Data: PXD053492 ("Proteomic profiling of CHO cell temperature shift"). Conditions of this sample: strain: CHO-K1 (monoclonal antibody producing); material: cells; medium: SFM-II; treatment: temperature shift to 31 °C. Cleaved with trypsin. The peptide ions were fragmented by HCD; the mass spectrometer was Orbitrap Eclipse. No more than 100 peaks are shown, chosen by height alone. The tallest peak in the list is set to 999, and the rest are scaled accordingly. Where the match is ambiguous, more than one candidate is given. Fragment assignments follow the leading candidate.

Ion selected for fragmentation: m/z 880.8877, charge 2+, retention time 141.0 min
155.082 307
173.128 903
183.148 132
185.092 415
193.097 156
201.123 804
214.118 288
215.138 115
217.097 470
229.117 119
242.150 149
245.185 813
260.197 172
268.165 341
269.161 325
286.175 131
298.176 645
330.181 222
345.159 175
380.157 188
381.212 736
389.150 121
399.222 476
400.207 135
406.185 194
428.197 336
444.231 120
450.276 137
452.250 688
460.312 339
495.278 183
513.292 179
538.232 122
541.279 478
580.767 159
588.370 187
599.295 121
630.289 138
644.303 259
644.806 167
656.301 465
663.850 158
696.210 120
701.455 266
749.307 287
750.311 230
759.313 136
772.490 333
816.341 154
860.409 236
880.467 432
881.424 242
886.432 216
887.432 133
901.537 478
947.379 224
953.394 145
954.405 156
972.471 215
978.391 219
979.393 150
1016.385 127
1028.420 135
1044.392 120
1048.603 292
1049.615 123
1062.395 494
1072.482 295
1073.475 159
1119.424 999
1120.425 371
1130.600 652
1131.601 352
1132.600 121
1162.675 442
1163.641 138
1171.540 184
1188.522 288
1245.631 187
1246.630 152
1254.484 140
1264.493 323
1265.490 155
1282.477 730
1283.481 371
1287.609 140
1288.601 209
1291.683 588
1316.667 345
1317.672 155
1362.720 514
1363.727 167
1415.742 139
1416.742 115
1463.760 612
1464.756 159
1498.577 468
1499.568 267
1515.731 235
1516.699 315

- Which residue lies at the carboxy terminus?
  Leucine or isoleucine, i.e. L/I.

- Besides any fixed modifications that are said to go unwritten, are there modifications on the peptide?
  Yes. To report: carbamidomethylation on C4 and carbamidomethylation on C7.

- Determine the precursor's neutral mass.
  Multiplying (m/z − 1.00728) by 2 gives a neutral mass of 1759.761 Da.

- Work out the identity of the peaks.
  155.08 = b2, 245.19 = y2, 268.17 = b3, 389.15 = internal C[+57.0215]ID, 428.20 = b4, 541.28 = b5, 656.30 = b6, 759.31 = internal PLC[+57.0215]IDC[+57.0215], 816.34 = b7, 947.38 = b8, 1044.39 = b9-H2O, 1062.40 = b9, 1119.42 = b10, 1120.43 = b10 isotope, 1254.48 = a11, 1264.49 = b11-H2O, 1265.49 = b11-H2O isotope, 1282.48 = b11, 1283.48 = b11 isotope, 1498.58 = b13-H2O, 1499.57 = b13-H2O isotope

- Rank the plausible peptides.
  GPLC[+57.0215]IDC[+57.0215]MDGYFSLL 95%

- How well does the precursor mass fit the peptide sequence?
  The mass error is -0.6 ppm, as the calculated m/z is 880.8883.